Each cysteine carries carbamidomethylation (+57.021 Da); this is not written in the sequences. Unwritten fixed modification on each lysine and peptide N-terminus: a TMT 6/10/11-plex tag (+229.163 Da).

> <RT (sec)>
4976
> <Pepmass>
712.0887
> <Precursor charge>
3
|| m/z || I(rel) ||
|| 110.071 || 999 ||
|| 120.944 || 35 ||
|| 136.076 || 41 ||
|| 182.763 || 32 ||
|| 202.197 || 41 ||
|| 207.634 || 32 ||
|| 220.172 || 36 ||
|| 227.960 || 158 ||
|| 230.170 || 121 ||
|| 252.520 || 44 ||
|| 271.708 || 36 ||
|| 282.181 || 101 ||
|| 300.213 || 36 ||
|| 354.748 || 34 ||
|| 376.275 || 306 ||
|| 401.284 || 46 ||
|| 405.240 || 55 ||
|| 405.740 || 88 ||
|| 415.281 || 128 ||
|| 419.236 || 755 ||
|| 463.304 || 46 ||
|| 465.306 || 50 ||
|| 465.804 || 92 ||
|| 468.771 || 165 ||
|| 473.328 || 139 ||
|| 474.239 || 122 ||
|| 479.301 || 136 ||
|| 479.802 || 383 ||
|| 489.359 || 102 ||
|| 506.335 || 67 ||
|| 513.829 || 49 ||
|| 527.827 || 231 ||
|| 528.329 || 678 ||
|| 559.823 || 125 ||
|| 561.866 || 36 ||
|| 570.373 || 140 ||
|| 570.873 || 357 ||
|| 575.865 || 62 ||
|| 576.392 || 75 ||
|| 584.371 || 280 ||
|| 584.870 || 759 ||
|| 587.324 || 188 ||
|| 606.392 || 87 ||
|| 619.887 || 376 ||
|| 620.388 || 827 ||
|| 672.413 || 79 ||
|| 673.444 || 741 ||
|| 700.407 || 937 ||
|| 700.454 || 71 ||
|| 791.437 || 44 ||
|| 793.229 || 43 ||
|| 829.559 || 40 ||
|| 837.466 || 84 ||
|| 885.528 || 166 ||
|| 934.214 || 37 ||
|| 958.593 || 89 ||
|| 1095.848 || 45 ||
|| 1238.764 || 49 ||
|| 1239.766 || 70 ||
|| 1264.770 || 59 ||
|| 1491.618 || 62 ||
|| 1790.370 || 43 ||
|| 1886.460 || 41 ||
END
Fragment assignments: [(110.071, "immonium H"), (230.170, "tag ion"), (376.275, "y1"), (419.236, "b5(2+)"), (463.304, "int(LIHV)"), (468.771, "b6(2+)"), (474.239, "b2"), (489.359, "y2"), (559.823, "b8-H2O(2+)"), (576.392, "y3"), (587.324, "b3"), (672.413, "a4"), (673.444, "y4"), (700.407, "b4"), (837.466, "b5"), (885.528, "y6")]
Interpretation: EDLIHVLSLPDPSIK (0.99)
Mods: only the fixed ones | Monoisotopic mass: 2133.2451 Da | Precursor mass error: -0.4 ppm | Bonds covered: 10 of 14 | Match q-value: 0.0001 | From protein: Eukaryotic initiation factor 4B (eIF4B, Q7PLL3) | Species: Drosophila melanogaster | Order taken from the database: E1-D2, L7-L9, P10-D11

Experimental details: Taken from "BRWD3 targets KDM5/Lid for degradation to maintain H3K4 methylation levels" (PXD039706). Organism(s): Drosophila melanogaster. Experimental condition: material: embryos; time: 18-24 h after egg laying; extract: anti-HA immunoprecipitation; mixed conditions: BRWD3-HA IP and Oregon-R control IP, 3 replicates each. For digestion, trypsin was used. Run on Orbitrap Fusion, fragmented with HCD.